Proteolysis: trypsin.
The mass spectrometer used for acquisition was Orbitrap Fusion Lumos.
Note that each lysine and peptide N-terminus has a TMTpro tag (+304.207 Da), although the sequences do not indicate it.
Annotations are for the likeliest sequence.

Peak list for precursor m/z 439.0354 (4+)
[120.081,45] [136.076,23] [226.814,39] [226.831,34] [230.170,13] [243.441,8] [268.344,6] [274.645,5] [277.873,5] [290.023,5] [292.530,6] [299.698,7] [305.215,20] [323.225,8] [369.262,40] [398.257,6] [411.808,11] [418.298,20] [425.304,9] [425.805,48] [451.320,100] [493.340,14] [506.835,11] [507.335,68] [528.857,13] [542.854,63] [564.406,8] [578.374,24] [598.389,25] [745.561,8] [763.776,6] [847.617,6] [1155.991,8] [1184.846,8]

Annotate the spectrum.
451.32 is y1+ | 598.39 is y2+ | 299.70 is y2++ | 369.26 is b1++ | 425.81 is b2++ | 507.34 is b3++ | 542.85 is b4++ | 578.37 is b5++ | 120.08 is imm F | 136.08 is imm Y | 305.22 is cleaved tag

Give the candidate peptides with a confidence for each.
KIYAAFK
Confidence in the match: confident

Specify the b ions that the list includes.
b1, b2, b3, b4 and b5.

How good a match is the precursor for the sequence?
m/z calculated: 439.0353. Resulting error: +0.3 ppm.

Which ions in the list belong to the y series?
y1 and y2.

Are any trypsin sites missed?
missed=1; after K1.